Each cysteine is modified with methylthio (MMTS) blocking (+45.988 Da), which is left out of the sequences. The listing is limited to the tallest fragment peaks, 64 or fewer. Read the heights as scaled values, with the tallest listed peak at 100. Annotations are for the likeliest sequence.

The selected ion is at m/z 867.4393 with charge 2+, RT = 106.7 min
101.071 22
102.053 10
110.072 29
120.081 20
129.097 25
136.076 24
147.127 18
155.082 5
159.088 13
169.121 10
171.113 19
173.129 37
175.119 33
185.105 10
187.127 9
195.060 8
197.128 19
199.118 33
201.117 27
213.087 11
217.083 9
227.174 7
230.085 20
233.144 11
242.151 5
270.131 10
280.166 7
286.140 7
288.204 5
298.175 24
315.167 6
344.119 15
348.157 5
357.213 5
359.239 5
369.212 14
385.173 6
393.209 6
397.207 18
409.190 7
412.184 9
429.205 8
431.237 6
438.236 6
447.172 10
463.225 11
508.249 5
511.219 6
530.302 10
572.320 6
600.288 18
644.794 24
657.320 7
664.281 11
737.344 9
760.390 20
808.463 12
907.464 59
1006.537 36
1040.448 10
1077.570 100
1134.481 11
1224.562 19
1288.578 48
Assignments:
175.119,y1+ +R
431.237,y3+ +QQ
530.302,y4+ +V
760.390,y6+ +TE
907.464,y7+ +F
1006.537,y8+ +V
1077.570,y9+ +A
315.167,b3+ +SIN
657.320,b6+ +DNI
412.184,b4-H2O+
173.129,a2+
344.119,internal-NDN
101.071,Imm-Q
120.081,Imm-F
Matches:
1. SINDNIAVFTEVQQR [good]
Formula: C74H120N22O26 | Precursor mass error: -6.0 ppm | Intensity explained: 37% | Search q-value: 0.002 | Precursor neutral mass: 1732.864 Da

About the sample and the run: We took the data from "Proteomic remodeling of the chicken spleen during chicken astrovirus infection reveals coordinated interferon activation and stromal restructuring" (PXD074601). The biological source of the sample is Gallus gallus. Conditions of this sample: strain: specific-pathogen-free White Leghorn; material: spleen; time: 4 days post-infection. Protein digestion was performed with trypsin. The mass spectrometer used for acquisition was Q Exactive.